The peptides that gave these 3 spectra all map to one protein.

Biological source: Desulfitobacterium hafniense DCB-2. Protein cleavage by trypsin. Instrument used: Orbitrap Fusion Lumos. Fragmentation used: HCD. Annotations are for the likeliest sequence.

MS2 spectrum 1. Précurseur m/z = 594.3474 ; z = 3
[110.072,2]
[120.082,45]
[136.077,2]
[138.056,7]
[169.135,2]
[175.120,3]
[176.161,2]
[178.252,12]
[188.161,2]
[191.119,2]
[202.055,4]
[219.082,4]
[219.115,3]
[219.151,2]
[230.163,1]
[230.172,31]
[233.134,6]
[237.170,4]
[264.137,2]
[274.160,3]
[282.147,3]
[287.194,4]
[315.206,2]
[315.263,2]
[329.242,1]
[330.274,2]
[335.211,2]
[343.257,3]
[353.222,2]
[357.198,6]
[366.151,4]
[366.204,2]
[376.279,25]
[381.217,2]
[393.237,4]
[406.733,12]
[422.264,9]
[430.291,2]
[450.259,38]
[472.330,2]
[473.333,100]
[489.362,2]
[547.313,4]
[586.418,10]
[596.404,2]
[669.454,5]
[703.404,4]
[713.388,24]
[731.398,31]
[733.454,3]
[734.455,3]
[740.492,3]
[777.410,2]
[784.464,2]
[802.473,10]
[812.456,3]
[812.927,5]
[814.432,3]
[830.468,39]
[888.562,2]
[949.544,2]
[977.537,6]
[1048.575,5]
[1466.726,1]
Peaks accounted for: 376.28 = y_1, 473.33 = y_2, 237.17 = y_2^2, 586.42 = y_3, 733.45 = y_4, 287.19 = b_1, 450.26 = b_2, 547.31 = b_3, 731.40 = b_5, 830.47 = b_6, 977.54 = b_7, 1048.58 = b_8, 669.45 = y_4-CH4SO, 740.49 = y_5-CH4SO, 713.39 = b_5-H2O, 812.46 = b_6-H2O, 422.26 = a_2, 703.40 = a_5, 802.47 = a_6, 949.54 = a_7, 191.12 = int FA-CO, 219.08 = int AM[Oxidation], 219.12 = int FA, 264.14 = int PPS-H2O, 282.15 = int PPS, 366.15 = int FAM[Oxidation], 381.22 = int PPSV, 120.08 = immonium F, 136.08 = immonium Y, 230.17 = intact tag
Proposed peptide: [TMT6plex]-GYPPSVFAM[Oxidation]LPK[TMT6plex] (confidence 99%)

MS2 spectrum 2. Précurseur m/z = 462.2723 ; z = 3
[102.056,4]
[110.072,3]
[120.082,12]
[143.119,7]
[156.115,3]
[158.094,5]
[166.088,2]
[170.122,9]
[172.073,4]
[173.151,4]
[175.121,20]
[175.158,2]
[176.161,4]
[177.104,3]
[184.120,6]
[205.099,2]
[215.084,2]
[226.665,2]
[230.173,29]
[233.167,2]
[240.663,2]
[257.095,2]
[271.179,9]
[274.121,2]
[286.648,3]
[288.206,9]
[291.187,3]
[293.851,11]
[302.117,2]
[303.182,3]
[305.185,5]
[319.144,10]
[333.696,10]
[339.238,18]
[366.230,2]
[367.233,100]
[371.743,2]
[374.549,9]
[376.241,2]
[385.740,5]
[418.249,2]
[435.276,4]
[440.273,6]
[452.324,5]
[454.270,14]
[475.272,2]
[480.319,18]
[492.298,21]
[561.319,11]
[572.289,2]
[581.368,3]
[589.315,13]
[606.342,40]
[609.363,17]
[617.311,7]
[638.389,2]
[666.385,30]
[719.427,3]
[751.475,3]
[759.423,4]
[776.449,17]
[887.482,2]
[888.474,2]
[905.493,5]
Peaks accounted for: 175.12 = y_1, 288.21 = y_2, 435.28 = y_3, 492.30 = y_4, 606.34 = y_5, 719.43 = y_6, 776.45 = y_7, 905.49 = y_8, 367.23 = b_1, 184.12 = b_1^2, 480.32 = b_2, 240.66 = b_2^2, 609.36 = b_3, 305.19 = b_3^2, 666.39 = b_4, 333.70 = b_4^2, 158.09 = y_1-NH3, 271.18 = y_2-NH3, 418.25 = y_3-NH3, 475.27 = y_4-NH3, 589.32 = y_5-NH3, 759.42 = y_7-NH3, 887.48 = y_8-H2O, 888.47 = y_8-NH3, 339.24 = a_1, 452.32 = a_2, 581.37 = a_3, 638.39 = a_4, 172.07 = int NG, 177.10 = int GF-CO, 205.10 = int GF, 319.14 = int NGF, 102.06 = immonium E, 110.07 = immonium H, 120.08 = immonium F, 230.17 = intact tag
Proposed peptide: [TMT6plex]-HIEGINGFLR (confidence 99%)

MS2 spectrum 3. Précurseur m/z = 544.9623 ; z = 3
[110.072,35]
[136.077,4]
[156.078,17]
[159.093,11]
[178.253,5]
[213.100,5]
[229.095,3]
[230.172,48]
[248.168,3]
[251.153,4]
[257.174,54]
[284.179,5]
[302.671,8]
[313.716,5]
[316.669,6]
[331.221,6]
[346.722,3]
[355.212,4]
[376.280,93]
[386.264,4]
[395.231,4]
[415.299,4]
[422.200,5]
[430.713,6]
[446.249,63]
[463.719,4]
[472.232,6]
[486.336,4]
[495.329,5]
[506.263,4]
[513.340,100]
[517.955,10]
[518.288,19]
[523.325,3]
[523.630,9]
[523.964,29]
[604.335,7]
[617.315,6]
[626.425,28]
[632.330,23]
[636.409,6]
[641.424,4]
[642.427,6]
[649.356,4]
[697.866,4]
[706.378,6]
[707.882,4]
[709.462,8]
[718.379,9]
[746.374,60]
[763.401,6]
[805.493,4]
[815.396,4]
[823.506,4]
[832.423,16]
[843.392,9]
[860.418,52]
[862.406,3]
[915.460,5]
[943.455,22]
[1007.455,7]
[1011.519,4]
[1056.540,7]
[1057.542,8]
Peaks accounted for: 376.28 = y_1, 513.34 = y_2, 257.17 = y_2^2, 626.43 = y_3, 313.72 = y_3^2, 331.22 = b_1, 446.25 = b_2, 632.33 = b_3, 746.37 = b_4, 860.42 = b_5, 1007.46 = b_6, 495.33 = y_2-H2O, 709.46 = y_4-CH4SO, 823.51 = y_5-CH4SO, 843.39 = b_5-NH3, 943.46 = b_6-CH4SO, 1056.54 = b_7-CH4SO, 604.34 = a_3, 718.38 = a_4, 832.42 = a_5, 523.63 = precursor-CH4SO^3, 229.10 = int NN, 251.15 = int LH, 110.07 = immonium H, 159.09 = immonium W, 230.17 = intact tag, 1057.54 = b_7-CH4SO iso1
Proposed peptide: [TMT6plex]-TDWNNM[Oxidation]LHK[TMT6plex] (confidence 99%)

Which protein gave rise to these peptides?
Peptidase C14, ICE, catalytic subunit p20, active site (Dhaf_4147, B8FTR3).

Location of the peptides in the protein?
TDWNNMLHK (2-10), GYPPSVFAMLPK (277-288), HIEGINGFLR (403-412).

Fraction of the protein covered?
The sequence coverage is 31 of 433 residues, equal to 7%.